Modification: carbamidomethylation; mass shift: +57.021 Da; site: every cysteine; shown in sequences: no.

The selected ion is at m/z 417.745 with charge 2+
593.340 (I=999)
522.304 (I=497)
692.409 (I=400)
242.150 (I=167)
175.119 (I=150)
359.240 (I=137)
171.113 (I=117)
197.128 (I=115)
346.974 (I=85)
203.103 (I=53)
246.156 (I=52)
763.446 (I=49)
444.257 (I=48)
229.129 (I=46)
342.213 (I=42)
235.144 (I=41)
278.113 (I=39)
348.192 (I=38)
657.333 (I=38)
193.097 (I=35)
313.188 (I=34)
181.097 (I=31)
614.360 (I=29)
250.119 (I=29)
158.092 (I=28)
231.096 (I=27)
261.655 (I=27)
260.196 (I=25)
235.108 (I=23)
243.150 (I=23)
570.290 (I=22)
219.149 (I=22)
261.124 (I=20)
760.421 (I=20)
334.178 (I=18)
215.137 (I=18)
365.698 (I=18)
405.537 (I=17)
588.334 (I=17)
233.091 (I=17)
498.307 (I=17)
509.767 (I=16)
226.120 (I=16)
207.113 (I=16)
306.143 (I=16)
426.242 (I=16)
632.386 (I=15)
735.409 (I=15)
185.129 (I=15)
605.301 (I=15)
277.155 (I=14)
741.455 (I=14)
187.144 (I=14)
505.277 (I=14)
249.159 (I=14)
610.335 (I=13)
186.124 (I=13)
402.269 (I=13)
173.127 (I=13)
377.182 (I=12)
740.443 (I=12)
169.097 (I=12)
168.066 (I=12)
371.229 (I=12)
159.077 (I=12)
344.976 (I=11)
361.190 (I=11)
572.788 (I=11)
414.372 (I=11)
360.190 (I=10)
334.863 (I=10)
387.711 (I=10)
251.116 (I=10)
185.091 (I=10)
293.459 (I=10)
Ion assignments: 593.340 y5; 522.304 y4; 692.409 y6; 242.150 b3; 175.119 y1; 359.240 y3; 171.113 internal AV; 246.156 y2; 763.446 y7; 229.129 y2-NH3; 342.213 y3-NH3; 348.192 internal AYL; 313.188 b4; 158.092 y1-NH3; 261.655 y4²⁺; 235.108 internal AY; 334.178 internal VAY; 207.113 internal AY-CO; 185.129 internal LA; 277.155 internal YL; 505.277 y4-NH3; 249.159 internal YL-CO
ID: AAVAYLAR, probability 99%
Modified residues: none | Formula: C38H63N11O10 | Calculated monoisotopic mass: 833.4759 Da | Bonds covered: 7 of 7 | Protein match: 4-hydroxythreonine-4-phosphate dehydrogenase (pdxA, O67019) | Organism: Aquifex aeolicus | Neutral mass: 833.475 Da

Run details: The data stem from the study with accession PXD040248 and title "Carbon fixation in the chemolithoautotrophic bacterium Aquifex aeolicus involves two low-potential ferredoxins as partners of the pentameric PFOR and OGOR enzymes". Sample origin: Aquifex aeolicus. For digestion, trypsin was used. Acquisition: HCD on Q Exactive.